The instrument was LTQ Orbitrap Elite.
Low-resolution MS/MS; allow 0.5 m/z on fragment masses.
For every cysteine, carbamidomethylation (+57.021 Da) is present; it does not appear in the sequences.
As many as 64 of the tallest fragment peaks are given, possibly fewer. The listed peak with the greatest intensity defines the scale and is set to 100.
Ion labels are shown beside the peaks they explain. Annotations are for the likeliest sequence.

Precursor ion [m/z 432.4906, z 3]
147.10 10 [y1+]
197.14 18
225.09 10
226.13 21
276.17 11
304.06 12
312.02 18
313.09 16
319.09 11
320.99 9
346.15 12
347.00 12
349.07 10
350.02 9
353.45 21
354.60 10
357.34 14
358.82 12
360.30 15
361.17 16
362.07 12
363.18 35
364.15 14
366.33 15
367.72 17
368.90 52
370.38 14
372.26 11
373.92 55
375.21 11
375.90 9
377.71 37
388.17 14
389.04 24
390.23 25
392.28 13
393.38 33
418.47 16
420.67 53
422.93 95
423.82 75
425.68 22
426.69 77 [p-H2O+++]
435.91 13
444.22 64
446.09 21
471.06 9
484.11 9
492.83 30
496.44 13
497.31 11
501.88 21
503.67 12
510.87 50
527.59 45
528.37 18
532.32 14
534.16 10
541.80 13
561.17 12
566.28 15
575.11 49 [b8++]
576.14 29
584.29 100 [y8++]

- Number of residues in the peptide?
  Its length is 9 residues.

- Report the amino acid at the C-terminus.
  K, that is, lysine.

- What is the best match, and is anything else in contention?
  KT[+79.9663]DPRS[+79.9663]S[+79.9663]HK 90%

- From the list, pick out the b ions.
  b8.

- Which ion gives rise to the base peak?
  Peak at m/z 584.29, assigned y8++: the last 8 residues (TDPRSSHK), charge 2+.